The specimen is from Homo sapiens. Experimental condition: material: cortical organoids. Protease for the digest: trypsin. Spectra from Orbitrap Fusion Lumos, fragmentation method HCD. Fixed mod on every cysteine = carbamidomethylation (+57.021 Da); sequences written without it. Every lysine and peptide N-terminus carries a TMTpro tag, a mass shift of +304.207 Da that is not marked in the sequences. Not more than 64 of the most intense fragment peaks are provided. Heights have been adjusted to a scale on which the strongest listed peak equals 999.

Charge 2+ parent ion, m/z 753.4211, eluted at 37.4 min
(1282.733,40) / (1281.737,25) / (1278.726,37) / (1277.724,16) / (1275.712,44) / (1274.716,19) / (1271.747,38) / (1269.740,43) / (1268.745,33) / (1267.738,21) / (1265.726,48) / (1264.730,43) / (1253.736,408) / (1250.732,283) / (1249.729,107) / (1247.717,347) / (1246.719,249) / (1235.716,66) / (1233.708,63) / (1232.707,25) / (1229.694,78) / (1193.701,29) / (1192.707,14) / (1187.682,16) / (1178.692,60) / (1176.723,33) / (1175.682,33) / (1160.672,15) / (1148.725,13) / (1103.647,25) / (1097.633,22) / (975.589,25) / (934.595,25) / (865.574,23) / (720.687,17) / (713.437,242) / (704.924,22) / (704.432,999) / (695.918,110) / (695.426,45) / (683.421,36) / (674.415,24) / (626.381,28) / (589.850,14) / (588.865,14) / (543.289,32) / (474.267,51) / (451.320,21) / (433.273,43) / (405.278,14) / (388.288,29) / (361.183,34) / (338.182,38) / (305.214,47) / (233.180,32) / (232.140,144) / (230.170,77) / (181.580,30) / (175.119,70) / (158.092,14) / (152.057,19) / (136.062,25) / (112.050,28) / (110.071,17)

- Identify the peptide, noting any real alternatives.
  QKS(+79.97)LEGR
Reliability: very high
Close rivals: none found

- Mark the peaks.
  175.119 → y1+
232.140 → y2+
361.183 → y3+
474.267 → y4+
433.273 → b1+
865.574 → b2+
158.092 → y1-NH3+
543.289 → y5-H3PO4+
975.589 → y6-H3PO4+
934.595 → b3-H3PO4+
1176.723 → b5-H3PO4+
588.865 → b5-H3PO4++
405.278 → a1+
704.432 → prec-H3PO4++
305.214 → intact tag

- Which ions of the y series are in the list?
  y1, y2, y3 and y4.